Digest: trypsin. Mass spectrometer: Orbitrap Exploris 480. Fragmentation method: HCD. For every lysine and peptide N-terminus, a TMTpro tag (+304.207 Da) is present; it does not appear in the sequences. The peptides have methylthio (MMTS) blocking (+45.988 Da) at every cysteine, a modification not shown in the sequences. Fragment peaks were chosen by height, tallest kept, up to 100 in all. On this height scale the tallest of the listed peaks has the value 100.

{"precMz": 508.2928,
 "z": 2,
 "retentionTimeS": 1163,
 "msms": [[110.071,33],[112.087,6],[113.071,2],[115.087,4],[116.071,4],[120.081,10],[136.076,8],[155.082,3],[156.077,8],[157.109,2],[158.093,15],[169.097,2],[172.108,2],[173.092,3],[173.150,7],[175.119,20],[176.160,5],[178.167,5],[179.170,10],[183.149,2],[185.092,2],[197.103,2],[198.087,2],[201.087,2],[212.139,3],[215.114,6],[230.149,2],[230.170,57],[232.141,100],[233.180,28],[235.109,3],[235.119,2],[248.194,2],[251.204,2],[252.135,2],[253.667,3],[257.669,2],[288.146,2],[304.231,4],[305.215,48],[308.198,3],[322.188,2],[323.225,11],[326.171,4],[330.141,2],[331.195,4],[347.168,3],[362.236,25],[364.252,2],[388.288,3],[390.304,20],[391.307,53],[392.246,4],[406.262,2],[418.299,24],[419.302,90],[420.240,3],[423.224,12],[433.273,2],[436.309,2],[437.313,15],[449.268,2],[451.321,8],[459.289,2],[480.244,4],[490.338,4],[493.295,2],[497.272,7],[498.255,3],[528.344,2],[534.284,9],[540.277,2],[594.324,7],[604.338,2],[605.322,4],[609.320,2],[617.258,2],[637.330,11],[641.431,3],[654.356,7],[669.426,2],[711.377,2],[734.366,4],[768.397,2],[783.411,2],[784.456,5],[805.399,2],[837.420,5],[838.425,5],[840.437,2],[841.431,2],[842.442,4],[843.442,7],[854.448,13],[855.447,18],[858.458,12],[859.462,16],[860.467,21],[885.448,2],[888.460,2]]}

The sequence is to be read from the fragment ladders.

The neutral mass of the precursor (m/z 508.2928, 2+) is 1014.571 Da.

The y ions, taken from the C-terminus, build up from water plus a proton (19.018):
y1 175.119: +156.101 = R
y2 232.141: +57.022 = G
y3 347.168: +115.027 = D
y ion 654.356: +307.188 = a gap, not read here
Subtract the last y ion from the whole peptide (MH+): 361.22 = G with the terminal +304.21

b ions: N-terminus first, starting mass one proton (1.007):
b1 362.236: +361.229 = G with the terminal +304.21
b2 459.289: +97.053 = P
b4 669.426: +210.137 = maybe L/I + P; order not shown
b5 784.456: +115.030 = D
Between the last b ion and the whole peptide (MH+ - H2O): 213.11 = maybe G + R, or N + V; order not shown

Sequence with mass gaps: GP(210.137 Da)DGR.

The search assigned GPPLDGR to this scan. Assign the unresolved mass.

- PL: calculated 210.137, observed 210.137
The whole peptide comes to 1014.578 Da, against 1014.571 measured.

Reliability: 0.95
Assigned peaks: 175.119 y_1, 232.141 y_2, 347.168 y_3, 654.356 y_6, 362.236 b_1, 459.289 b_2, 669.426 b_4, 784.456 b_5, 157.109 y_1-H2O, 158.093 y_1-NH3, 215.114 y_2-NH3, 330.141 y_3-NH3, 540.277 y_5-NH3, 637.330 y_6-NH3, 528.344 a_3, 641.431 a_4, 308.198 internal-PPL, 326.171 internal-PLD, 423.224 internal-PPLD, 480.244 internal-PPLDG, 112.087 imm(R-NH3), 305.215 cleaved tag